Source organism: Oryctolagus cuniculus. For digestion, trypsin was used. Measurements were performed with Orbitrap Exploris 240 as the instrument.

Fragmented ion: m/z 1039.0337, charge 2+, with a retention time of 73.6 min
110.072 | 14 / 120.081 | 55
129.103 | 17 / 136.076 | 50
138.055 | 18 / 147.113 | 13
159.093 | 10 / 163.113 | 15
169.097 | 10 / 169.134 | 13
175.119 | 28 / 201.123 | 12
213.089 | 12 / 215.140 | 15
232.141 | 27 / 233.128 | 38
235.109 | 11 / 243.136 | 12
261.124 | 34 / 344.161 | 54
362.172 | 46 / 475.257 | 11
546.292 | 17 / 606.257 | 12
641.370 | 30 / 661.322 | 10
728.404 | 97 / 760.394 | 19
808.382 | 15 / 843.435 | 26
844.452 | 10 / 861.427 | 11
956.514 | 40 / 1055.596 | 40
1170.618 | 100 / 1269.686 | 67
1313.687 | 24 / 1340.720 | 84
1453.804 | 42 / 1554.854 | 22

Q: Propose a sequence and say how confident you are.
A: FDPYTLAVDVLDSPQAIGR
Est. probability: 0.99

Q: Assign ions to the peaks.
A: {"imm. F": 120.081, "imm. Y": 136.076, "y(1)+": 175.119, "internal-DP": 213.089, "internal-TL": 215.140, "y(2)+": 232.141, "internal-PY-CO": 233.128, "a(2)+": 235.109, "internal-PY": 261.124, "internal-PYT-H2O": 344.161, "internal-PYT": 362.172, "internal-PYTL": 475.257, "internal-PYTLA": 546.292, "b(5)-H2O+": 606.257, "y(6)+": 641.370, "y(7)+": 728.404, "b(7)+": 808.382, "y(8)+": 843.435, "y(9)+": 956.514, "y(10)+": 1055.596, "y(11)+": 1170.618, "y(12)+": 1269.686, "y(13)+": 1340.720, "y(14)+": 1453.804, "y(15)+": 1554.854}